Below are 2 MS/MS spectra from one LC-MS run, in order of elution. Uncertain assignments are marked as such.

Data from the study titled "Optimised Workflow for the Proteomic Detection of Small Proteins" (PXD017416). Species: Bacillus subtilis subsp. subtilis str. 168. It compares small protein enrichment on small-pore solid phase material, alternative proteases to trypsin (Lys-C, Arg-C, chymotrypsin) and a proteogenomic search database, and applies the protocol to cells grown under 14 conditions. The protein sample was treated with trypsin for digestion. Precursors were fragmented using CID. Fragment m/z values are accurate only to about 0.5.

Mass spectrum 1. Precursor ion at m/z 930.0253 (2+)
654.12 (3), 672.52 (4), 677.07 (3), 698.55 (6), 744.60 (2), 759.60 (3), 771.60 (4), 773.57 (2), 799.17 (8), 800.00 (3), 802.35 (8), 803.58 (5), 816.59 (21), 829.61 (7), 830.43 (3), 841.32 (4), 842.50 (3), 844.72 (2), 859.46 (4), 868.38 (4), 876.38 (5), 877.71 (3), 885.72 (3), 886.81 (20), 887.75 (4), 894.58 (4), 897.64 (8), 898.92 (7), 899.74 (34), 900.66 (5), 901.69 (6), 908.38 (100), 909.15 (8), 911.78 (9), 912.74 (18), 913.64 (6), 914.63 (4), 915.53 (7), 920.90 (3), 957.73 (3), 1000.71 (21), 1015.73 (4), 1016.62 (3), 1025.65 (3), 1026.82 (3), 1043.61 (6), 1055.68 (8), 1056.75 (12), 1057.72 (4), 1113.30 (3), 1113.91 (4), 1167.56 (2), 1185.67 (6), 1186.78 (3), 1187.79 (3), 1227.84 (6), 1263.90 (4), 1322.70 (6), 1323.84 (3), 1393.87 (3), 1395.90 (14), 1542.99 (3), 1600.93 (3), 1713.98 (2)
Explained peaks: nothing assigned
Peptide: no confident match

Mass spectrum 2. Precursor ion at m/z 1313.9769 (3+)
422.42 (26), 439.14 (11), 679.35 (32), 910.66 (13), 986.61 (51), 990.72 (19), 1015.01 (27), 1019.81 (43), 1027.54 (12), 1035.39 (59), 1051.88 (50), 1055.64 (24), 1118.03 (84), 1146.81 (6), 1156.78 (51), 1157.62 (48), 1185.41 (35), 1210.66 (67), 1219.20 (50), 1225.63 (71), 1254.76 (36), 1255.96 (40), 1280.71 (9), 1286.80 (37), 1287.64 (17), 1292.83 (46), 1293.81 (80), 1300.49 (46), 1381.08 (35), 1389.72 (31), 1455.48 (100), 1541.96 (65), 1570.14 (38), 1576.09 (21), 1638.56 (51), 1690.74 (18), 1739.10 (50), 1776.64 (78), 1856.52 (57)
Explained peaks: nothing assigned
Peptide: no peptide assigned